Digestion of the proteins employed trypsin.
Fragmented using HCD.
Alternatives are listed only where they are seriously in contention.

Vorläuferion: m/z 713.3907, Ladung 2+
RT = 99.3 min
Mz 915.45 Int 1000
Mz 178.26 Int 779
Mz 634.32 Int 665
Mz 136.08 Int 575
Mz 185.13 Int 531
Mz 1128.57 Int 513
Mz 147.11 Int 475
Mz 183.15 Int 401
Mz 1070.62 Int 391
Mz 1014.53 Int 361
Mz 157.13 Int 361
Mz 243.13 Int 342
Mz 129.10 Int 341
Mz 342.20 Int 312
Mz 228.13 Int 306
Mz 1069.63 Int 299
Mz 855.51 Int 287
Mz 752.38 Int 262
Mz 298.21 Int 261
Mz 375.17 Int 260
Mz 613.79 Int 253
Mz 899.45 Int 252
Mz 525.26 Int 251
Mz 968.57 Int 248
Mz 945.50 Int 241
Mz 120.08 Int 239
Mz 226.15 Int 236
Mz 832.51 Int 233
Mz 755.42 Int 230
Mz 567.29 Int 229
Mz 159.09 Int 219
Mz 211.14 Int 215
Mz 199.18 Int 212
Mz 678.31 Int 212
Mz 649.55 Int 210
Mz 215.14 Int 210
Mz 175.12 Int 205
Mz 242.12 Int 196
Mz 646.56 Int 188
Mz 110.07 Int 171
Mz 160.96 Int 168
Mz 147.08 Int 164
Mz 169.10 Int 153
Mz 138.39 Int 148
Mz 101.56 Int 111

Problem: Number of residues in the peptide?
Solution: 13 residues in total.

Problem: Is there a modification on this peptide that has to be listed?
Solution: None to report.

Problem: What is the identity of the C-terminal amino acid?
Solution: K = lysine.

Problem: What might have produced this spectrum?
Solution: ALINVYNLSGSFK - 99%

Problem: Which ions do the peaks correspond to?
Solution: 147.11 is y_1, 525.26 is y_5, 752.38 is y_7, 915.45 is y_8, 1014.53 is y_9, 1128.57 is y_10, 185.13 is b_2, 298.21 is b_3, 129.10 is y_1-H2O, 157.13 is a_2, 120.08 is immonium F, 136.08 is immonium Y

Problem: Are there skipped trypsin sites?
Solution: No site was missed.

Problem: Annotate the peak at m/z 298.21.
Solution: m/z 298.21 is identified as b_3, representing the first 3 residues (ALI), charge 1+.

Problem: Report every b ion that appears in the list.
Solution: b2 and b3.